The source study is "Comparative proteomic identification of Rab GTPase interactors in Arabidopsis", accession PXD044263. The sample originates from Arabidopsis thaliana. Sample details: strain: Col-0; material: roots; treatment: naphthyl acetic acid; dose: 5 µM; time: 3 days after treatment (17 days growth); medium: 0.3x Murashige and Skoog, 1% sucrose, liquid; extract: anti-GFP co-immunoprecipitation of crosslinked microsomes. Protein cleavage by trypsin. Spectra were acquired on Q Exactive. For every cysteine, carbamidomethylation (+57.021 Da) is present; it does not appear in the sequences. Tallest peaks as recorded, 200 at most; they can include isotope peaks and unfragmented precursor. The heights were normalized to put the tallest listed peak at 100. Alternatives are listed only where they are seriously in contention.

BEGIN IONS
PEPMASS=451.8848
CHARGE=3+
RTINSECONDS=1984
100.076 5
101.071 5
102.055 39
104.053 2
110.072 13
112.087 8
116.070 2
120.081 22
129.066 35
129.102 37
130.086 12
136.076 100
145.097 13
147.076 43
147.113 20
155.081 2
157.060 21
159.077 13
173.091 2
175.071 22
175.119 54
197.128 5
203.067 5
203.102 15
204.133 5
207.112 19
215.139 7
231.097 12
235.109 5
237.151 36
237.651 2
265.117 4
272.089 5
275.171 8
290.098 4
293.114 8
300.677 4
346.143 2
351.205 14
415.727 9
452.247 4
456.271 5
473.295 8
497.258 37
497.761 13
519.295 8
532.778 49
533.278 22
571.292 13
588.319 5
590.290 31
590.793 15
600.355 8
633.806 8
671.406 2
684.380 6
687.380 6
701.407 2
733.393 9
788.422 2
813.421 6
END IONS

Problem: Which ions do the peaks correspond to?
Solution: 175.119 = y1+; 473.295 = y4+; 237.151 = y4++; 588.319 = y5+; 701.407 = y6+; 351.205 = y6++; 415.727 = y7++; 497.258 = y8++; 532.778 = y9++; 590.290 = y10++; 633.806 = y11++; 175.071 = b2+; 290.098 = b3+; 456.271 = y4-NH3+; 571.292 = y5-NH3+; 684.380 = y6-NH3+; 813.421 = y7-NH3+; 157.060 = b2-H2O+; 272.089 = b3-H2O+; 147.076 = a2+; 203.067 = internal SD; 207.112 = internal AY-CO; 235.109 = internal AY; 265.117 = internal YE-CO; 293.114 = internal YE; 102.055 = imm E; 112.087 = imm R-NH3; 136.076 = imm Y; 237.651 = y4++ isotope; 497.761 = y8++ isotope; 533.278 = y9++ isotope; 590.793 = y10++ isotope

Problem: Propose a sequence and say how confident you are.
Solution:
  SSDAYELDAARR, 0.99

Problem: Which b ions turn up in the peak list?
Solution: b2 and b3.

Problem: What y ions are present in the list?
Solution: y1, y4, y5, y6, y7, y8, y9, y10 and y11.

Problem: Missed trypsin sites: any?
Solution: Total missed: 1 (after R11).

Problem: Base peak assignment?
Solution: At m/z 136.076: imm Y, corresponding to the immonium ion of tyrosine.